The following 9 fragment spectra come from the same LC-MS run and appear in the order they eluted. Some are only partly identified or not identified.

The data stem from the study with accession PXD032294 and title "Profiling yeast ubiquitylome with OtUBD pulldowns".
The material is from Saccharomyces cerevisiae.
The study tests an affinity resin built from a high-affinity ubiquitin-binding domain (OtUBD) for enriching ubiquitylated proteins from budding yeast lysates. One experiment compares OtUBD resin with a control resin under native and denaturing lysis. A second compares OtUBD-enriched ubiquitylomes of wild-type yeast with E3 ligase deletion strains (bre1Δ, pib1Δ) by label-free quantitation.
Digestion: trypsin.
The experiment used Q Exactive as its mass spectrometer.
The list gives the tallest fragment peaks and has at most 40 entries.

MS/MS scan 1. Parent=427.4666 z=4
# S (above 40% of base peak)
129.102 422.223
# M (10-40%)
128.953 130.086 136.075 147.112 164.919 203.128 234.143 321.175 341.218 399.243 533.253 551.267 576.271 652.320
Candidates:
1) KEEAKPAATETETSSK	90%
Taxon: Saccharomyces cerevisiae
Peaks accounted for:
129.102: y1-18
130.086: y1-17
147.112: y1
234.143: y2
321.175: y3
422.223: y4
533.253: y5-18
551.267: y5

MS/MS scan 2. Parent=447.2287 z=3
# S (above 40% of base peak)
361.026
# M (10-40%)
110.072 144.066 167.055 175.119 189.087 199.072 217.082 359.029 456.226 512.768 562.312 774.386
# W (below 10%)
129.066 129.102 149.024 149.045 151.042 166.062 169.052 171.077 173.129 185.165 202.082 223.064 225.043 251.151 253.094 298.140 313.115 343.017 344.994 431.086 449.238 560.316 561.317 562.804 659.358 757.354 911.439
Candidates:
1) DTVLHDNNQKR	99%
Taxon: Saccharomyces cerevisiae
Peaks accounted for:
110.072: H immonium
175.119: y1
189.087: a2
199.072: b2-18
217.082: b2
251.151: int LH
253.094: int HD
298.140: b3-18
456.226: y7(2+)
512.768: y8(2+)
659.358: y5
757.354: y6-17
774.386: y6
911.439: y7

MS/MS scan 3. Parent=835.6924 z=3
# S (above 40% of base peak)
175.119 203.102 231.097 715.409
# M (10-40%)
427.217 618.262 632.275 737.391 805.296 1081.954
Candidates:
1) TEITVDHTEEDSHNHQNNNDR	60%
2) something else	40%
Peaks accounted for:
175.119: y1
203.102: a2
231.097: b2
427.217: b4-18
618.262: y10(2+)
632.275: y5

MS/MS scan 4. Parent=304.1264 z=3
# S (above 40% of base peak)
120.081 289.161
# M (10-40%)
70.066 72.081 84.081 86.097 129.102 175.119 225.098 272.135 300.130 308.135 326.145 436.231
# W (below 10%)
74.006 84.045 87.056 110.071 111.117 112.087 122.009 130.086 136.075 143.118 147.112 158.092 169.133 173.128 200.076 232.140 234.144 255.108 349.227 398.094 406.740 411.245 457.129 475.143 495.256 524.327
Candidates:
1) SHTC(+45.99)FNR	99%
Taxon: Saccharomyces cerevisiae
Peaks accounted for:
87.056: N immonium
110.071: H immonium
112.087: R-17 immonium
120.081: F immonium
158.092: y1-17
175.119: y1
225.098: b2
272.135: y2-17
289.161: y2
308.135: b3-18
326.145: b3
436.231: y3
457.129: b4-18
475.143: b4

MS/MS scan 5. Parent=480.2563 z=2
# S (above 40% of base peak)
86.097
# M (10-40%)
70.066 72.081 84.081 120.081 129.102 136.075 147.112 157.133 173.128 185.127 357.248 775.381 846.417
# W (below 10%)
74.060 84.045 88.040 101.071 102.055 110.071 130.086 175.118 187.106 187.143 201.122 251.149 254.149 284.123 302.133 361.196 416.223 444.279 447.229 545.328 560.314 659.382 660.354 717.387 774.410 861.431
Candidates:
1) IADDTSPLK	99%
Taxon: Saccharomyces cerevisiae
Peaks accounted for:
70.066: P immonium
74.060: T immonium
84.081: K-17 immonium
86.097: L/I immonium
88.040: D immonium
129.102: y1-18
130.086: y1-17
147.112: y1
157.133: a2
185.127: b2
357.248: y3
444.279: y4
545.328: y5
660.354: y6
775.381: y7
846.417: y8
Probable second peptide in the scan: VSDVLNASR (2+), giving y1 175.118, b2 187.106, b3 302.133, y4 447.229, y5 560.314, y6 659.382, y7 774.410

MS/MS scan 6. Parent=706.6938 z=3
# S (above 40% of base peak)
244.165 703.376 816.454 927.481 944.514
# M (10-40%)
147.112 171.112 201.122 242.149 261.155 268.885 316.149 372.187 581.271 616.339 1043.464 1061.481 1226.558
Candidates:
1) AVEESKNESSIQLSNLQNK	90%
Taxon: Saccharomyces cerevisiae
Peaks accounted for:
147.112: y1
171.112: b2
201.122: int SI
242.149: int IQ
261.155: y2
372.187: y3-17
616.339: y5
703.376: y6
816.454: y7
927.481: y8-17
944.514: y8
1043.464: b10-18
1061.481: b10

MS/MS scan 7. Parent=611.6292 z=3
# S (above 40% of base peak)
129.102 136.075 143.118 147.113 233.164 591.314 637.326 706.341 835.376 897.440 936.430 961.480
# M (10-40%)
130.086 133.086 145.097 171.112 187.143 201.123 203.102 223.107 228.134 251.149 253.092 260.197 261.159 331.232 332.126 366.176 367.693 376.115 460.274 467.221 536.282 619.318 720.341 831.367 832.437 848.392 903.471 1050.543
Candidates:
1) AVIHDTPYTEDMEALK	99%
Taxon: Saccharomyces cerevisiae
Peaks accounted for:
129.102: y1-18
130.086: y1-17
136.075: Y immonium
143.118: a2
147.113: y1
171.112: b2
251.149: int IH
253.092: int HD
260.197: y2
331.232: y3
332.126: int MEA
366.176: int IHD
367.693: b7(2+)
376.115: int EDM
460.274: y4
467.221: int IHDT
536.282: b5
591.314: y5
619.318: b6-18
637.326: b6
706.341: y6
835.376: y7
897.440: b8
936.430: y8

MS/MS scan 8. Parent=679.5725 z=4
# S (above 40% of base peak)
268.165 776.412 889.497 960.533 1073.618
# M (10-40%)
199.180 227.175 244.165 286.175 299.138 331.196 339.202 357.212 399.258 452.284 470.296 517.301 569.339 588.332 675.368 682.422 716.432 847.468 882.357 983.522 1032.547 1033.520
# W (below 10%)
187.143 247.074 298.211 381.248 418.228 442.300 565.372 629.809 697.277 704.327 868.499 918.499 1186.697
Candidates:
1) MDTDKLISEAESHFSQGNHAEAVAK	60%
2) something else	40%
Peaks accounted for:
247.074: b2
517.301: y5
588.332: y6
629.809: y12(2+)
704.327: b6

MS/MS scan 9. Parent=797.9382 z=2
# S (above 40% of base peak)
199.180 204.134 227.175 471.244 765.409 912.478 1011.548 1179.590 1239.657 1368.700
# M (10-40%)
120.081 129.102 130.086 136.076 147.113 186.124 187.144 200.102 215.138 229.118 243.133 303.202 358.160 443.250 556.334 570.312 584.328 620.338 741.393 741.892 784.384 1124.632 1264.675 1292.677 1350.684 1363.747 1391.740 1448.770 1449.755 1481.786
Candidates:
1) LLEKDLEFFELAK	85%
2) LLEDKLEFFELAK	5%
The order of two neighbouring residues is in doubt.
Taxon: Saccharomyces cerevisiae
Peaks accounted for (best match):
120.081: F immonium
129.102: y1-18
130.086: y1-17
147.113: y1
199.180: a2
227.175: b2
358.160: int DLE
443.250: y4-17
620.338: y10(2+)
741.393: y12(2+)
741.892: y12(2+)+i
1239.657: y10
1350.684: y11-18
1368.700: y11
1448.770: b12
1481.786: y12